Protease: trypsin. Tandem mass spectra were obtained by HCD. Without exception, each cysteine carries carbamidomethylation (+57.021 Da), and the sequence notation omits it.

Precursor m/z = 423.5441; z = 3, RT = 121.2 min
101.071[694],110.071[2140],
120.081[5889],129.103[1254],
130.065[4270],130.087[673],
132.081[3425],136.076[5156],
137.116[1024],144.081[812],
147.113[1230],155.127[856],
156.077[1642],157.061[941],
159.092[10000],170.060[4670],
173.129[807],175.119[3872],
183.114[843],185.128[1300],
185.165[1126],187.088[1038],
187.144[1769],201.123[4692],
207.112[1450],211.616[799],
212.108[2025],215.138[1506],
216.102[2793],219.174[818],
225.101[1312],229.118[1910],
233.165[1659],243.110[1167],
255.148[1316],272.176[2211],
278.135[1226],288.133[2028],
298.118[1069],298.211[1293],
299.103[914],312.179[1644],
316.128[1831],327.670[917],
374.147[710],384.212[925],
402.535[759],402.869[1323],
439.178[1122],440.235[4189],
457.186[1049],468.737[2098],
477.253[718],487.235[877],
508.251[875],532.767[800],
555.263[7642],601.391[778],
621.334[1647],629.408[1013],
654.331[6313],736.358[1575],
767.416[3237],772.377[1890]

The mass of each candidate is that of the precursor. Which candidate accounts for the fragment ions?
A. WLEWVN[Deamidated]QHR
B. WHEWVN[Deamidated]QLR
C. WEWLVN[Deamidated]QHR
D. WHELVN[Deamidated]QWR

Answer: C
b and y ions with a match: 7 for A, 1 for B, 11 for C and 1 for D.

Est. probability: 0.98
Peak assignments:
m/z 175.119: y1
m/z 312.179: y2
m/z 440.235: y3
m/z 555.263: y4
m/z 278.135: y4²⁺
m/z 654.331: y5
m/z 327.670: y5²⁺
m/z 767.416: y6
m/z 384.212: y6²⁺
m/z 477.253: y7²⁺
m/z 316.128: b2
m/z 212.108: y3-NH3²⁺
m/z 468.737: y7-NH3²⁺
m/z 532.767: y8-H2O²⁺
m/z 298.118: b2-H2O
m/z 288.133: a2
m/z 101.071: Q immonium
m/z 110.071: H immonium
m/z 159.092: W immonium